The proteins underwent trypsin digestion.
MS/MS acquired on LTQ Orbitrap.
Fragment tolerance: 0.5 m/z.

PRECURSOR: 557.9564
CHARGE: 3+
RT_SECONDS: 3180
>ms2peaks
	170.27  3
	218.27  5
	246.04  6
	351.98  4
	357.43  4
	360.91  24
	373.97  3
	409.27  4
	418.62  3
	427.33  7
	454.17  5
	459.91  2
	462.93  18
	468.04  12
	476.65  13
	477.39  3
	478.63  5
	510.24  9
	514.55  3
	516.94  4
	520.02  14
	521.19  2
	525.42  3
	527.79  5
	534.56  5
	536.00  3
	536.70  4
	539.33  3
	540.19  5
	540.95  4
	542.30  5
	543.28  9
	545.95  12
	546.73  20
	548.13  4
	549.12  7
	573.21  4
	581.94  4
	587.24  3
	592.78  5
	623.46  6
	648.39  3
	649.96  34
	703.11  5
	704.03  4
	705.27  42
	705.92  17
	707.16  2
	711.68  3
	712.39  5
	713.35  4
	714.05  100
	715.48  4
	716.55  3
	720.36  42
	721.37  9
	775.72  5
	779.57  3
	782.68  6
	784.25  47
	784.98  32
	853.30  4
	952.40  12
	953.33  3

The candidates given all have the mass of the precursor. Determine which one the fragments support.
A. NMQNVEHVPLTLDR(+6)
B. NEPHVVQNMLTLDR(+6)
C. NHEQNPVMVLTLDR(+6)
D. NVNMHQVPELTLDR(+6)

A
Looking at matched b and y ions, we get 21 for A, 9 for B, 12 for C and 6 for D.

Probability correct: 99%
What each peak is: 409.27 (y3+) | 510.24 (y4+) | 720.36 (y6+) | 360.91 (y6++) | 543.28 (y9++) | 592.78 (y10++) | 649.96 (y11++) | 714.05 (y12++) | 520.02 (y13+++) | 246.04 (b2+) | 587.24 (b5+) | 853.30 (b7+) | 952.40 (b8+) | 476.65 (b8++) | 581.94 (b10++) | 468.04 (b8-H2O++ or b8-NH3++) | 721.37 (y6+ isotope) | 953.33 (b8+ isotope)